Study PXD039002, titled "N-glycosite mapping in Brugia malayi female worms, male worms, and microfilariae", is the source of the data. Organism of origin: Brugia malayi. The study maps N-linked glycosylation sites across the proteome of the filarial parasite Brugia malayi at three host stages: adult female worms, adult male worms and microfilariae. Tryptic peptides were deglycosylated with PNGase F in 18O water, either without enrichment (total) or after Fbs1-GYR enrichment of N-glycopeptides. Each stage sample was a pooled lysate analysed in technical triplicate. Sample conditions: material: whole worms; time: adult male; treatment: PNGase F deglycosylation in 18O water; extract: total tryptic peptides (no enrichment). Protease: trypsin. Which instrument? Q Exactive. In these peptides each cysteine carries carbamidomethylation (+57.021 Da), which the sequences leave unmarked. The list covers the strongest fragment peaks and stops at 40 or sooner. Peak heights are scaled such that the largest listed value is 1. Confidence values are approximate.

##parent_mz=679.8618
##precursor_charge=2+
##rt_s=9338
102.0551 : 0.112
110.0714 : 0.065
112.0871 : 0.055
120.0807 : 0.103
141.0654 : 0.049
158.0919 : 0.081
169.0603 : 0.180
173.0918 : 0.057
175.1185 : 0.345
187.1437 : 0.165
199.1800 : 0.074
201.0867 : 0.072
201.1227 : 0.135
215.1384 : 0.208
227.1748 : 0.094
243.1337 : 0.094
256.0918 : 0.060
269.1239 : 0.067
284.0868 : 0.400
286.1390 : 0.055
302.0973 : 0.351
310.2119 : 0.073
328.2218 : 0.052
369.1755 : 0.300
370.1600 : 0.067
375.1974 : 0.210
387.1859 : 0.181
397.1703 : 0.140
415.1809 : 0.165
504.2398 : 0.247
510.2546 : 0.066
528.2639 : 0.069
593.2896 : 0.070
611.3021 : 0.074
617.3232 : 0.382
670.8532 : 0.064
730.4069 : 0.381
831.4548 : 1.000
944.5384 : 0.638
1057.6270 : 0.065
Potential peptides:
* EGDILTLLEAER - very high, 99%
Formula: C58H99N15O22
Precursor error: +0.1 ppm
Intensity explained: 87%
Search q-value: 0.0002
Protein: Small ribosomal subunit protein eS28 (bma-rps-28, A0A0K0J071)
Protein positions: 49-60
Measured neutral mass: 1357.709 Da
Stretches of unproven order: E1-D3, A10-E11
Ions assigned: y1 (175.12); y3 (375.20); y4 (504.24); y5 (617.32); y6 (730.41); y7 (831.45); y8 (944.54); y9 (1057.63); b3 (302.10); b4 (415.18); b5 (528.26); y1-NH3 (158.09); b2-H2O (169.06); b3-H2O (284.09); b4-H2O (397.17); b5-H2O (510.25); b6-H2O (611.30); a1 (102.06); a4 (387.19); precursor-H2O²⁺ (670.85); int. EA-CO (173.09); int. LT-CO (187.14); int. IL-CO (199.18); int. EA (201.09); int. LT (215.14); int. IL (227.17); int. LE (243.13); int. GDI (286.14); int. ILT-H2O (310.21); int. ILT (328.22); imm(R-NH3) (112.09)